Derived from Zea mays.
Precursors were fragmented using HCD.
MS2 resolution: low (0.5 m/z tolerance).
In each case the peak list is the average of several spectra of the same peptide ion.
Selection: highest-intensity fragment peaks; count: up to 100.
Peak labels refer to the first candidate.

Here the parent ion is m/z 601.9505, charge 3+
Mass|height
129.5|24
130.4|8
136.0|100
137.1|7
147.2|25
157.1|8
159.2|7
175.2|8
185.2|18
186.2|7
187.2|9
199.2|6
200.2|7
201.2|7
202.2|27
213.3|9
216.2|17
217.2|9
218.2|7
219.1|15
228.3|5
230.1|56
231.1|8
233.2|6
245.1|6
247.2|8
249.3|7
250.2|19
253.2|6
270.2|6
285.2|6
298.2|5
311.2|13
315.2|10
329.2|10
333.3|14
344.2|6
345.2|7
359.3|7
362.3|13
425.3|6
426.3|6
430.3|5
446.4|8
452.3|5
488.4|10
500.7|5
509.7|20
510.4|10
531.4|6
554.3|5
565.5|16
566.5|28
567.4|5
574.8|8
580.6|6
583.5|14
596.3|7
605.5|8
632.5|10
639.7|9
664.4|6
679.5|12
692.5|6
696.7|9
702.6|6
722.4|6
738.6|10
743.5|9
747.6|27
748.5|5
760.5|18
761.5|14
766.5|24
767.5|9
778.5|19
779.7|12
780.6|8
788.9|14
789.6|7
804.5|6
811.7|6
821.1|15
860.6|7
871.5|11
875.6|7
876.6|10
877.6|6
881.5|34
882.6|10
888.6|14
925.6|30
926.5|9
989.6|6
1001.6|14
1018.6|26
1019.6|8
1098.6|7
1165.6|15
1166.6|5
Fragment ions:
y1	147.2
y4	362.3
y6	566.5
y7	679.5
y8	766.5
y9	881.5
y10	1018.6
y10++	509.7
y11	1165.6
y11++	583.5
y14++	747.6
b2	311.2
y2-H2O	200.2
y2-NH3	201.2
y4-H2O	344.2
y14-H2O++	738.6
Imm-Y	136.0
y6 isotope	567.4
y8 isotope	767.5
y9 isotope	882.6
y10 isotope	1019.6
y11 isotope	1166.6
Best candidate: YM[Oxidation]TNLFHDSLGFGSAK, probability 99%
Calculated mass: 1802.8298 Da; Order not fixed by the main ion series: Y1-M2, T3-L5, G11-F12, G13-A15